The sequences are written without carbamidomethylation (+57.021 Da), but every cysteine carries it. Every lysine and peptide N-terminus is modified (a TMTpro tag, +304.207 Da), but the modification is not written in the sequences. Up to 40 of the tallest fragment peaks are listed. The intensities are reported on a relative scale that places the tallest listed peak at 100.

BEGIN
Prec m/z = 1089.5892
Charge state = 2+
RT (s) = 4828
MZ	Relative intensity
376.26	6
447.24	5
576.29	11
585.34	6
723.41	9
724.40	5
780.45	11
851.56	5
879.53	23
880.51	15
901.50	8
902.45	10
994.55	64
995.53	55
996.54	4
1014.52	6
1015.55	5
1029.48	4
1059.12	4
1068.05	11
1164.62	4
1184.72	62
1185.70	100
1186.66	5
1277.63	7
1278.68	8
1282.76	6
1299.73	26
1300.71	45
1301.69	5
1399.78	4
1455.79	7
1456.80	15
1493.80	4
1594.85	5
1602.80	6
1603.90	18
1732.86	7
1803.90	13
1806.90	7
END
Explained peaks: 585.34 [y_5], 901.50 [y_8 +TNT], 1014.52 [y_9 +I], 1184.72 [y_11 +GI], 1299.73 [y_12 +N(+0.98)], 1455.79 [y_14 +GV], 1602.80 [y_15 +F], 902.45 [y_17++ +AE], 376.26 [b_1 +A], 447.24 [b_2 +A], 576.29 [b_3 +E], 723.41 [b_4 +F], 780.45 [b_5 +G], 879.53 [b_6 +V], 994.55 [b_7 +N(+0.98)], 1164.62 [b_9 +GI], 1277.63 [b_10 +I], 1282.76 [y_12-NH3], 851.56 [a_6], 724.40 [b_4 M+1], 880.51 [b_6 M+1]
Interpretation: AAEFGVN(+0.98)GIITNTPDVVR [near certain, 99%]
Modified residues: deamidation on N7
Calculated monoisotopic mass: 2177.1653 Da
Explained intensity: 49%
Backbone bonds with an ion: 10 of 17
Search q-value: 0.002
Protein's organism: Streptomyces formicae
Measured neutral mass: 2177.164 Da

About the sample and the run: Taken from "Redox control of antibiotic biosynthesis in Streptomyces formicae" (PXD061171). The sample derives from Streptomyces formicae. Experimental condition: material: whole-cell biomass; medium: SFM agar; time: 5 days growth. Digestion was done with trypsin. Fragmentation was carried out by CID, with Orbitrap Eclipse as the instrument. MS2 resolution: low (0.5 m/z tolerance).